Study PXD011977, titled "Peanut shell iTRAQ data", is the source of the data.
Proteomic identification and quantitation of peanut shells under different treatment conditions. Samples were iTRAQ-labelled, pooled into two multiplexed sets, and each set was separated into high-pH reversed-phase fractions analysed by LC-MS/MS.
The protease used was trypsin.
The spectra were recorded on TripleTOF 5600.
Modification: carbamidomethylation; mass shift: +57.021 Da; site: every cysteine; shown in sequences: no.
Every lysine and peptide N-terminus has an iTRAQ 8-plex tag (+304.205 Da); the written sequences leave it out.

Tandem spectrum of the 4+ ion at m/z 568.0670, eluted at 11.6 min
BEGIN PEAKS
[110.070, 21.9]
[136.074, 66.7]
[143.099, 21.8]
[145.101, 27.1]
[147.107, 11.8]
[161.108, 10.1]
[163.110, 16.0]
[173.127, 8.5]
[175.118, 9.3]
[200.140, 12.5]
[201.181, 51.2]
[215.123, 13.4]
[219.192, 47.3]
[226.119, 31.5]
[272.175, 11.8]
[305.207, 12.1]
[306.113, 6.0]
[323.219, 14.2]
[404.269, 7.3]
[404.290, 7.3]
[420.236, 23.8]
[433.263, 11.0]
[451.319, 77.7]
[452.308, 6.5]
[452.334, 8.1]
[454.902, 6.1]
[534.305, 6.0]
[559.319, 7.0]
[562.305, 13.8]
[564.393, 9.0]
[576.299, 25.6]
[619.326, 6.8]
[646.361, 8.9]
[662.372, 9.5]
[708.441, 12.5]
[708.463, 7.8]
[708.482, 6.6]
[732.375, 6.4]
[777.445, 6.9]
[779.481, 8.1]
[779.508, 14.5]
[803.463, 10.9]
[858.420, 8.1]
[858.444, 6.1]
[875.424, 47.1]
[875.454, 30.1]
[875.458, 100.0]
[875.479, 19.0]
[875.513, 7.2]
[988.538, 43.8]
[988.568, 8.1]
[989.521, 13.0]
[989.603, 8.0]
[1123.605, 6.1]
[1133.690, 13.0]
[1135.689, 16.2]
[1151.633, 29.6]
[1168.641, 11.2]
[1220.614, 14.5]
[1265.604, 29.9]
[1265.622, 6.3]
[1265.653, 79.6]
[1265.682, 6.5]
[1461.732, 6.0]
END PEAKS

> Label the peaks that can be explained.
136.07	immonium Y
420.24	b1
451.32	y1
559.32	b2-17
564.39	y2
576.30	b7^2+
708.46	y4
779.48	y5
858.42	b5-17
875.45	b5
988.54	b6
1265.65	b8

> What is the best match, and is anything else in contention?
1. N(+0.98)RSPDIYNPQAGSLK (99%)

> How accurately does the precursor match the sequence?
Using the theoretical m/z of 568.0654, one obtains an error of +2.9 ppm.

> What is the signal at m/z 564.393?
m/z 564.393 represents y2, namely the last 2 residues (LK), charge 1+.

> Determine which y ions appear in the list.
y1, y2, y4 and y5.